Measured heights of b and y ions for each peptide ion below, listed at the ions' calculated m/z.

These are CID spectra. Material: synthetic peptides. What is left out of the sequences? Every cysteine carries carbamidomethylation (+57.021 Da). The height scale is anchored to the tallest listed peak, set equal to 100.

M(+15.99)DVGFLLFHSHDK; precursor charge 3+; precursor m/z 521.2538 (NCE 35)
147.113 (1) "y_1"
200.103 (1) "y_3++"
243.619 (1) "y_4++"
262.140 (2) "y_2"
263.070 (10) "b_2"
312.148 (2) "y_5++"
362.138 (16) "b_3"
399.199 (1) "y_3"
419.159 (1) "b_4"
442.225 (5) "y_7++"
486.231 (5) "y_4"
498.767 (14) "y_8++"
566.228 (1) "b_5"
572.301 (8) "y_9++"
600.812 (100) "y_10++"
623.290 (6) "y_5"
650.346 (45) "y_11++"
650.811 (45) "b_11++"
679.312 (2) "b_6"
707.859 (21) "y_12++"
708.324 (21) "b_12++"
770.358 (4) "y_6"
792.396 (2) "b_7"
883.442 (1) "y_7"
939.464 (1) "b_8"
996.526 (1) "y_8"
1076.523 (1) "b_9"

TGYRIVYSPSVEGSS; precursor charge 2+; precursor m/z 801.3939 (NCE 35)
250.103 (1) "y_3"
322.140 (1) "b_3"
379.146 (5) "y_4"
427.232 (1) "b_7++"
478.214 (6) "y_5"
478.241 (6) "b_4"
519.274 (1) "b_9++"
562.790 (1) "b_10++"
565.246 (2) "y_6"
591.325 (6) "b_5"
612.325 (3) "b_11++"
640.828 (1) "y_12++"
662.299 (53) "y_7"
676.846 (21) "b_12++"
690.393 (40) "b_6"
705.357 (18) "b_13++"
722.359 (2) "y_13++"
749.331 (100) "y_8"
853.457 (85) "b_7"
912.395 (25) "y_9"
940.489 (68) "b_8"
1011.463 (5) "y_10"
1037.542 (1) "b_9"
1124.547 (9) "y_11"
1124.573 (9) "b_10"
1223.642 (32) "b_11"
1280.648 (1) "y_12"
1352.684 (7) "b_12"
1409.706 (2) "b_13"
1443.711 (1) "y_13"

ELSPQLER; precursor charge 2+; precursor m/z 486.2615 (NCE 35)
175.119 (10) "y_1"
243.134 (6) "b_2"
273.156 (1) "y_4++"
304.162 (33) "y_2"
321.682 (100) "y_5++"
330.166 (4) "b_3"
365.198 (31) "y_6++"
417.246 (23) "y_3"
427.219 (1) "b_4"
545.304 (4) "y_4"
555.277 (1) "b_5"
642.357 (35) "y_5"
668.361 (1) "b_6"
729.389 (21) "y_6"
797.404 (1) "b_7"
842.473 (1) "y_7"

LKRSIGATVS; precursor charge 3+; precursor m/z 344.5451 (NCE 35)
106.050 (4) "y_1"
205.118 (1) "y_2"
242.186 (1) "b_2"
243.163 (1) "b_4++"
299.705 (1) "b_5++"
306.166 (1) "y_3"
328.216 (1) "b_6++"
363.735 (1) "b_7++"
377.203 (1) "y_4"
398.287 (1) "b_3"
414.259 (3) "b_8++"
434.225 (1) "y_5"
463.793 (100) "b_9++"
485.319 (1) "b_4"
547.309 (1) "y_6"
598.404 (1) "b_5"
726.462 (1) "b_7"
827.510 (1) "b_8"

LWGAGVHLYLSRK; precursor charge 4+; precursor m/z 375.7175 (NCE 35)
147.113 (1) "y_1"
152.111 (1) "y_2++"
168.448 (1) "y_4+++"
195.627 (1) "y_3++"
252.169 (1) "y_4++"
260.497 (1) "y_6+++"
300.171 (18) "b_2"
303.214 (1) "y_2"
306.184 (2) "y_7+++"
333.700 (1) "y_5++"
339.206 (2) "y_8+++"
357.192 (9) "b_3"
358.214 (12) "y_9+++"
361.193 (5) "b_7++"
381.893 (3) "y_10+++"
390.242 (4) "y_6++"
390.246 (4) "y_3"
400.900 (100) "y_11+++"
428.229 (1) "b_4"
458.772 (5) "y_7++"
462.926 (25) "y_12+++"
485.251 (1) "b_5"
499.266 (1) "b_9++"
503.330 (1) "y_4"
508.306 (3) "y_8++"
536.817 (48) "y_9++"
572.335 (2) "y_10++"
584.319 (1) "b_6"
599.324 (1) "b_11++"
600.846 (7) "y_11++"
666.393 (1) "y_5"
677.375 (1) "b_12++"
721.378 (1) "b_7"
779.477 (1) "y_6"
834.462 (1) "b_8"
916.536 (1) "y_7"
997.525 (1) "b_9"

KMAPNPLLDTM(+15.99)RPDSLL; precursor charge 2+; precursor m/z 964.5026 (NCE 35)
331.180 (6) "b_3"
332.218 (1) "y_3"
428.233 (1) "b_4"
433.252 (1) "b_8++"
447.245 (1) "y_4"
532.258 (1) "y_9++"
541.289 (1) "b_10++"
542.276 (10) "b_5"
544.298 (8) "y_5"
639.328 (1) "b_6"
645.342 (1) "y_11++"
692.857 (4) "b_12++"
693.869 (14) "y_12++"
700.399 (10) "y_6"
741.384 (2) "b_13++"
750.890 (3) "y_13++"
752.412 (9) "b_7"
798.897 (100) "b_14++"
799.416 (100) "y_14++"
834.935 (22) "y_15++"
842.413 (13) "b_15++"
847.434 (5) "y_7"
865.496 (15) "b_8"
898.955 (41) "b_16++"
900.455 (16) "y_16++"
948.482 (52) "y_8"
980.523 (51) "b_9"
1063.509 (27) "y_9"
1081.571 (2) "b_10"
1176.593 (16) "y_10"
1228.606 (2) "b_11"
1289.677 (3) "y_11"
1384.708 (6) "b_12"
1386.730 (30) "y_12"
1481.760 (1) "b_13"
1500.773 (3) "y_13"
1596.787 (1) "b_14"
1597.825 (24) "y_14"
1668.863 (4) "y_15"
1799.903 (2) "y_16"

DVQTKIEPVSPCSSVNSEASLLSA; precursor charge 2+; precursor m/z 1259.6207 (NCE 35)
403.255 (1) "y_4"
444.209 (5) "b_4"
490.287 (2) "y_5"
561.324 (2) "y_6"
572.304 (6) "b_5"
685.388 (20) "b_6"
690.367 (2) "y_7"
721.353 (1) "b_13++"
764.869 (1) "b_14++"
777.399 (3) "y_8"
814.403 (83) "b_15++"
814.430 (83) "b_7"
871.425 (2) "b_16++"
891.442 (6) "y_9"
911.483 (3) "b_8"
914.941 (3) "b_17++"
979.462 (3) "b_18++"
990.510 (5) "y_10"
1010.552 (100) "b_9"
1014.981 (7) "b_19++"
1058.497 (12) "b_20++"
1077.542 (2) "y_11"
1088.544 (16) "y_21++"
1097.584 (81) "b_10"
1152.573 (18) "y_22++"
1164.574 (4) "y_12"
1194.636 (4) "b_11"
1324.605 (3) "y_13"
1354.667 (7) "b_12"
1421.658 (66) "y_14"
1441.699 (8) "b_13"
1508.690 (85) "y_15"
1528.731 (17) "b_14"
1607.758 (1) "y_16"
1627.800 (17) "b_15"
1704.811 (84) "y_17"
1741.843 (8) "b_16"
1828.875 (3) "b_17"
1833.854 (14) "y_18"
1946.938 (4) "y_19"
1957.917 (7) "b_18"

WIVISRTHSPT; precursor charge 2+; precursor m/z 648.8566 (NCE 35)
217.118 (31) "y_2"
300.171 (44) "b_2"
304.150 (19) "y_3"
378.232 (2) "b_6++"
393.199 (2) "y_7++"
399.239 (31) "b_3"
441.209 (6) "y_4"
449.741 (6) "y_8++"
497.285 (12) "b_8++"
499.275 (48) "y_9++"
512.323 (13) "b_4"
540.801 (45) "b_9++"
542.257 (13) "y_5"
555.817 (12) "y_10++"
589.327 (29) "b_10++"
599.355 (11) "b_5"
698.358 (15) "y_6"
755.456 (11) "b_6"
785.390 (54) "y_7"
856.504 (16) "b_7"
898.474 (67) "y_8"
993.563 (60) "b_8"
997.543 (87) "y_9"
1080.595 (100) "b_9"
1110.627 (2) "y_10"
1177.648 (1) "b_10"

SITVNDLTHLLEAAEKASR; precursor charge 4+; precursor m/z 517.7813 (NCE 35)
154.433 (1) "y_4+++"
167.098 (1) "y_3++"
175.119 (3) "y_1"
197.447 (1) "y_5+++"
201.123 (49) "b_2"
221.126 (1) "y_6+++"
231.145 (1) "y_4++"
262.151 (1) "y_2"
295.666 (1) "y_5++"
302.171 (10) "b_3"
331.185 (1) "y_6++"
333.188 (4) "y_3"
363.208 (1) "y_10+++"
366.704 (18) "y_7++"
401.239 (3) "b_4"
408.895 (20) "y_11+++"
431.225 (4) "y_8++"
442.577 (9) "y_12+++"
461.283 (7) "y_4"
480.272 (39) "y_13+++"
487.767 (21) "y_9++"
518.614 (1) "y_14+++"
544.309 (13) "y_10++"
556.629 (84) "y_15+++"
590.326 (100) "y_5"
604.338 (2) "b_11++"
630.309 (1) "b_6"
661.029 (5) "y_18+++"
661.363 (5) "y_6"
663.362 (6) "y_12++"
668.859 (1) "b_12++"
704.378 (1) "b_13++"
719.904 (3) "y_13++"
732.400 (1) "y_7"
739.896 (1) "b_14++"
743.393 (1) "b_7"
777.418 (2) "y_14++"
804.417 (1) "b_15++"
834.439 (14) "y_15++"
844.441 (1) "b_8"
861.442 (1) "y_8"
868.465 (1) "b_16++"
947.499 (1) "b_18++"
974.527 (1) "y_9"
981.500 (1) "b_9"
1087.611 (1) "y_10"
1094.584 (1) "b_10"
1207.668 (1) "b_11"
1325.717 (1) "y_12"
1407.748 (1) "b_13"